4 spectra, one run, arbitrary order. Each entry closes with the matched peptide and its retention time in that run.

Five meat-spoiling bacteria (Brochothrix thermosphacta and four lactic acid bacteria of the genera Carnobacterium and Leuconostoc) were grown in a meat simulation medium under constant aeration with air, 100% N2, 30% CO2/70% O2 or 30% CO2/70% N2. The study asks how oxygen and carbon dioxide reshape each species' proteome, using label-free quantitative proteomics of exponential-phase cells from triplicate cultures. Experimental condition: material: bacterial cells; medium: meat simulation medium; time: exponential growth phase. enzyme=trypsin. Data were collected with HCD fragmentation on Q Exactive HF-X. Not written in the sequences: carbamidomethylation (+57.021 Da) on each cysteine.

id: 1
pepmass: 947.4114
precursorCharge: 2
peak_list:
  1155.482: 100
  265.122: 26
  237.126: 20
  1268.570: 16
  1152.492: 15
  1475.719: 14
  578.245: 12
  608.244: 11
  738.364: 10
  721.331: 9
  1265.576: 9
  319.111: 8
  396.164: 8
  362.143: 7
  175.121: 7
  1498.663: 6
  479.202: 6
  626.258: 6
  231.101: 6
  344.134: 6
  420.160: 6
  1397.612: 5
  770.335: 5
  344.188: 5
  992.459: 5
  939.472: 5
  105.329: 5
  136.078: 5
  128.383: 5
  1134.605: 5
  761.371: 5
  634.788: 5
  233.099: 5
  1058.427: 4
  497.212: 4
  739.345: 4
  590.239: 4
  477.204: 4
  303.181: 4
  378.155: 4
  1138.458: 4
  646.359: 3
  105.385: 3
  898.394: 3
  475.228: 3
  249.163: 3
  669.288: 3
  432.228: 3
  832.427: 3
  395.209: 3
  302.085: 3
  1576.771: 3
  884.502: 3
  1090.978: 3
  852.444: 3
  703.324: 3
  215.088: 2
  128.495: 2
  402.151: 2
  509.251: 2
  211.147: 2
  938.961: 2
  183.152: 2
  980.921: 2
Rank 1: TYMTELPCQTCNGYR
ID confidence: 99%
Annotated peaks:
136.078 immonium Y
175.121 y1
183.152 internal LP-CO
211.147 internal LP
215.088 internal MT-H2O
231.101 internal TE
233.099 internal MT
237.126 a2
265.122 b2
344.134 internal MTE-H2O
344.188 internal TEL
362.143 internal MTE
378.155 b3-H2O
395.209 y3
396.164 b3
475.228 internal MTEL
479.202 b4-H2O
497.212 b4
509.251 y4
578.245 y9++
608.244 b5-H2O
626.258 b5
634.788 y10++
669.288 y5
721.331 b6-H2O
739.345 b6
770.335 y6
898.394 y7
1058.427 y8
1138.458 y9-NH3
1155.482 y9
1268.570 y10
1397.612 y11
1498.663 y12
Looks chimeric with: NGM(+15.99)TPIICCGETLEQR [z=2] - y2 303.181, b3 319.111, b4 420.160, y3 432.228, y5 646.359, y7 832.427, y8 992.459, y9 1152.492, y10 1265.576, y12 1475.719, y13 1576.771
Elution time: 41.8 minutes

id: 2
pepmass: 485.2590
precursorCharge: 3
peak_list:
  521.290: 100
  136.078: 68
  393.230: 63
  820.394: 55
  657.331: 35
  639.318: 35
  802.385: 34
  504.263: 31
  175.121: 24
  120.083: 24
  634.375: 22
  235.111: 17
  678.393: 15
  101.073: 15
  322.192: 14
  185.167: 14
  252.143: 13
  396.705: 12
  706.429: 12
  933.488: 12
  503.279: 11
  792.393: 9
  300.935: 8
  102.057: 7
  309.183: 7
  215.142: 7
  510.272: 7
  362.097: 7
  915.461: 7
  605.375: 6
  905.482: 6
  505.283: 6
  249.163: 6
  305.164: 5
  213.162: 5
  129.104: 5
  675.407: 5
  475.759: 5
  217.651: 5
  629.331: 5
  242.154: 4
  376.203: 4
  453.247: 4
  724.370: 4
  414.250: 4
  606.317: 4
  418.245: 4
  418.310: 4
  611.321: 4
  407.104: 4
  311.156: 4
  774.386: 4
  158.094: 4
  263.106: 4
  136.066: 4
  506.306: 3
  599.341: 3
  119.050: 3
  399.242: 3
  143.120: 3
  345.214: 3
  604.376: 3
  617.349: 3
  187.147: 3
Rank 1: ELREEYLQAFR
ID confidence: 99%
Annotated peaks:
101.073 immonium Q
102.057 a1
120.083 immonium F
136.078 immonium Y
158.094 y1-NH3
175.121 y1
215.142 a2
242.154 internal LQ
305.164 y2-NH3
322.192 y2
376.203 y3-NH3
393.230 y3
399.242 b3
503.279 y4-H2O
504.263 y4-NH3
510.272 b4-H2O
521.290 y4
606.317 y9++
617.349 y5-NH3
629.331 a5
634.375 y5
639.318 b5-H2O
657.331 b5
802.385 b6-H2O
820.394 b6
905.482 a7
933.488 b7
Elution time: 44.0 minutes

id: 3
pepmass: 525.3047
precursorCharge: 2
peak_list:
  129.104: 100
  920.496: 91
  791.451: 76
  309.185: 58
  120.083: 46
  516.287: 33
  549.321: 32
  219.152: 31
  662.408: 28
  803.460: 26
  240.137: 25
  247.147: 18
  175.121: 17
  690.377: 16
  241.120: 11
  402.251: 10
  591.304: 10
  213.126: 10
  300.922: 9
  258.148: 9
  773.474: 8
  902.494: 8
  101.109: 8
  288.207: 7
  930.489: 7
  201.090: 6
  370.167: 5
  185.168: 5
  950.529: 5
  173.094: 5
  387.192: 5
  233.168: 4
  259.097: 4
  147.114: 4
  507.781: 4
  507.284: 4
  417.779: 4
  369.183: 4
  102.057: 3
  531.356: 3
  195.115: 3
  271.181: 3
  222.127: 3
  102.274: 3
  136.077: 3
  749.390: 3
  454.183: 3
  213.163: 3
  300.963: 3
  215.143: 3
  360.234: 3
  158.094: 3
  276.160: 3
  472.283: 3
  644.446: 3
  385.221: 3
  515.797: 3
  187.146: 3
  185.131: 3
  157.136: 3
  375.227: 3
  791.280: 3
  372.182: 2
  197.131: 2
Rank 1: VFIVTDVEK
ID confidence: 99%
Annotated peaks:
101.109 immonium K
102.057 immonium E
120.083 immonium F
129.104 y1-H2O
147.114 y1
219.152 a2
247.147 b2
258.148 y2-H2O
276.160 y2
360.234 b3
375.227 y3
591.304 y5
690.377 y6
803.460 y7
950.529 y8
Elution time: 44.2 minutes

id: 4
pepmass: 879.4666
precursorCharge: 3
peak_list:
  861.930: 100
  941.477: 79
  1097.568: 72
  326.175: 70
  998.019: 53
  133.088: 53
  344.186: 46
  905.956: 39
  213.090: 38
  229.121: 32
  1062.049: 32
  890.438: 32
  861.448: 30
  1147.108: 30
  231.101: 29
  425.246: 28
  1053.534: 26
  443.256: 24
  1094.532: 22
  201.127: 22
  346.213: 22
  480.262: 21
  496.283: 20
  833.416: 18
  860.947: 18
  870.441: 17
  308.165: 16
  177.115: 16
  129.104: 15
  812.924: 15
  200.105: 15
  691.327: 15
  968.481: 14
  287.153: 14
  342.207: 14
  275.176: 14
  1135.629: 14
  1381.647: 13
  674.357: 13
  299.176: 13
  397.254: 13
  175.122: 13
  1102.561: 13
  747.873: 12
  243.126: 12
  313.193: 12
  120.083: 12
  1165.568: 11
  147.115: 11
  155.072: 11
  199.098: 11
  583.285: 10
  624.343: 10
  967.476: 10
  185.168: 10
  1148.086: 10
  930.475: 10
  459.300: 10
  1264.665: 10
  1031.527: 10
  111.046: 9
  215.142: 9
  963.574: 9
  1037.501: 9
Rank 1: ETIVAQLAADTSTAEGDKQTFLAQK
ID confidence: 99%
Annotated peaks:
120.083 immonium F
129.104 y1-H2O
147.115 y1
200.105 internal AQ
213.090 b2-H2O
215.142 internal TI
231.101 b2
275.176 y2
299.176 internal VAQ
313.193 internal AQL
326.175 b3-H2O
344.186 b3
346.213 y3
425.246 b4-H2O
443.256 b4
459.300 y4
496.283 b5-H2O
624.343 b6-H2O
812.924 y15++
861.930 y16-NH3++
870.441 y16++
905.956 y17++
941.477 y18++
963.574 y8
998.019 y19++
1053.534 y20-NH3++
1062.049 y20++
1097.568 y21++
1135.629 y10
1147.108 y22++
1264.665 y11
Elution time: 54.3 minutes